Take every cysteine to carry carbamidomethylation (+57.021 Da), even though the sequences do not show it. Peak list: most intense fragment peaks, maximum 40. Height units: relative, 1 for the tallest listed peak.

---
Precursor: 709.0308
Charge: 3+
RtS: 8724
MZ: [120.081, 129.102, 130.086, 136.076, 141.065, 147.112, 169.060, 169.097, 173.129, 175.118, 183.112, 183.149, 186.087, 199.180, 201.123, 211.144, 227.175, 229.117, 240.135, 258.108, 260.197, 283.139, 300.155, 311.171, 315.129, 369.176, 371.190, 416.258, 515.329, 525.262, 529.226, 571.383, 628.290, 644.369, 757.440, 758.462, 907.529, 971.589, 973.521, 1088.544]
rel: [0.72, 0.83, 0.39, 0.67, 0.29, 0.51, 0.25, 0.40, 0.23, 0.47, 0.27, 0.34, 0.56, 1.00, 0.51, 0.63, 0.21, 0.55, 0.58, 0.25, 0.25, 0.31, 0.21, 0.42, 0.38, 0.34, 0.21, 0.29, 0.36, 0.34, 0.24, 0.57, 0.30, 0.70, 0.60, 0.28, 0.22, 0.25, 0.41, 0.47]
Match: ANEVDVPAAAVDSEIEVLQR
Reliability: 99%
Modified residues: none | Chemical formula: C90H149N25O34 | Calculated monoisotopic mass: 2124.0699 Da | Precursor error: +0.3 ppm | Bonds covered: 10 of 19 | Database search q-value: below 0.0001 | From protein: Trigger factor (tig, B4EU52) | Taxon: Proteus mirabilis | Observed mass: 2124.071 Da | Order not shown by the fragments: A1-N2, V4-D5, P7-V11, S13-I15, L18-Q19
Marked peaks:
| m/z | ion |
|---|---|
| 175.118 | y1 |
| 416.258 | y3 |
| 515.329 | y4 |
| 644.369 | y5 |
| 973.521 | y8 |
| 1088.544 | y9 |
| 186.087 | b2 |
| 315.129 | b3 |
| 529.226 | b5 |
| 628.290 | b6 |
| 169.060 | b2-NH3 |
| 240.135 | internal-PAA |
| 311.171 | internal-PAAA |
| 525.262 | internal-PAAAVD |

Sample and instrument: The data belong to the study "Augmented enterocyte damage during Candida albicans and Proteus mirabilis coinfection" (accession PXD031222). Species in the dataset: Candida albicans and Proteus mirabilis HI4320. Sample conditions: strain: HI4320; medium: KBM cell culture medium; treatment: none (unconditioned medium); time: 5 h. Proteins were proteolysed with trypsin. Mass spectrometer used: Q Exactive HF.